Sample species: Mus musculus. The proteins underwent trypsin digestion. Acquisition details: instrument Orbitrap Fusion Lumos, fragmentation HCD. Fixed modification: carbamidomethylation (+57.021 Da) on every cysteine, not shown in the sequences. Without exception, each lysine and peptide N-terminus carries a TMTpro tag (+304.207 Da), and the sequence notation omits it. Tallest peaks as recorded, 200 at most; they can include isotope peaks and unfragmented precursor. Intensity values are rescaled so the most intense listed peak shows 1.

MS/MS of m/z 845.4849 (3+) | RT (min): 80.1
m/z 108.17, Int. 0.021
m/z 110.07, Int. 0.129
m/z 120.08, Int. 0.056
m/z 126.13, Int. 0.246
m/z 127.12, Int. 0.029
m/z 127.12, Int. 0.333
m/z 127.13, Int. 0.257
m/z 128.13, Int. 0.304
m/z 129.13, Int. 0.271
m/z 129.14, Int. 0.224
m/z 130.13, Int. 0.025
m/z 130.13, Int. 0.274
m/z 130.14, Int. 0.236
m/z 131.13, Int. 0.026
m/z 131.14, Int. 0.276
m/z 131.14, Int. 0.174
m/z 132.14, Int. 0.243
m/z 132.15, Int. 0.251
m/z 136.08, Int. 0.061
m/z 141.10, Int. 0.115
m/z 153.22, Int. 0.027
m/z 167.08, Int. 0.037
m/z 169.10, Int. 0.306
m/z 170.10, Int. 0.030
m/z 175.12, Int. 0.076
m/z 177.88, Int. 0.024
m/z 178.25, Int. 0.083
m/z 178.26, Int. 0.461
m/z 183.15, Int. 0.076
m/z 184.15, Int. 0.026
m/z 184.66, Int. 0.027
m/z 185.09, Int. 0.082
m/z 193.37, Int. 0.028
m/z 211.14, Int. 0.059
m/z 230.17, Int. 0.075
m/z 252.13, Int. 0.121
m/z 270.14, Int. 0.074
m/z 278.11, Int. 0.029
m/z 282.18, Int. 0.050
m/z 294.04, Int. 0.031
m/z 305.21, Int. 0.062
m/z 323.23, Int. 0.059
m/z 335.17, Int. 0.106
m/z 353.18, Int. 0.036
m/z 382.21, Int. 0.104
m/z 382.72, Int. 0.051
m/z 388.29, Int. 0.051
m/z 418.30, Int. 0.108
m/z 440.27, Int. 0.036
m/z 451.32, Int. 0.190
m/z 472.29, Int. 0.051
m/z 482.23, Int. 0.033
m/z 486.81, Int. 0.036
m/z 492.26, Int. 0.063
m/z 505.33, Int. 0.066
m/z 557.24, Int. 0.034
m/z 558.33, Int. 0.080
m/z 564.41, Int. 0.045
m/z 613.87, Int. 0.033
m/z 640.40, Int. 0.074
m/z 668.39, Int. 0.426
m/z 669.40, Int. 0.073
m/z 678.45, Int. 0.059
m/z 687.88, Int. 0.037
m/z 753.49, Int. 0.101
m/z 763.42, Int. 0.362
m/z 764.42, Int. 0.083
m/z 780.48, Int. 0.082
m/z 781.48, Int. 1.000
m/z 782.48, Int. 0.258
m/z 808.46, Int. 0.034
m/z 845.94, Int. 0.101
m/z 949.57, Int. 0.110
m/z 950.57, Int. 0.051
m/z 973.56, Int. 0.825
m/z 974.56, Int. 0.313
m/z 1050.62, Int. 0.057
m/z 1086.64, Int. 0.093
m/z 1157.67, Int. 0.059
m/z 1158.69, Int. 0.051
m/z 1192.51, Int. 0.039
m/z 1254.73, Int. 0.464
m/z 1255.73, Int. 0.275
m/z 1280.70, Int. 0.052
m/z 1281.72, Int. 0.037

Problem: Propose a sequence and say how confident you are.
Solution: LSYLPATTEPALPIPGHSLPR
ID confidence: confident, 99%

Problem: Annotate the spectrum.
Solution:
175.12 → y1
472.29 → y4
763.42 → y7
382.21 → y7^2
973.56 → y9
1086.64 → y10
1254.73 → y12
418.30 → b1
505.33 → b2
668.39 → b3
781.48 → b4
949.57 → b6
1050.62 → b7
1280.70 → b9
640.40 → a3
753.49 → a4
141.10 → int. PA-CO
169.10 → int. PA
183.15 → int. LP-CO
211.14 → int. LP
252.13 → int. PAT-H2O
270.14 → int. PAT
282.18 → int. LPA
492.26 → int. PGHSL
110.07 → imm H
136.08 → imm Y
305.21 → tag ion
126.13 → reporter
127.12 → reporter
127.12 → reporter
127.13 → reporter
128.13 → reporter
129.13 → reporter
129.14 → reporter
130.13 → reporter
130.13 → reporter
130.14 → reporter
131.13 → reporter
131.14 → reporter
131.14 → reporter
132.14 → reporter
132.15 → reporter
170.10 → int. PA iso1
184.15 → int. LP-CO iso1
382.72 → y7^2 iso1
669.40 → b3 iso1
764.42 → y7 iso1
782.48 → b4 iso1
950.57 → b6 iso1
974.56 → y9 iso1
1255.73 → y12 iso1
1281.72 → b9 iso1

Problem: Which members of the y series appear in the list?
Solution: y1, y4, y7, y9, y10 and y12.

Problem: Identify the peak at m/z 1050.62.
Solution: At m/z 1050.62 the ion is b7, which denotes the first 7 residues (LSYLPAT), charge 1+.

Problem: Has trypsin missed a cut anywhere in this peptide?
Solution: None.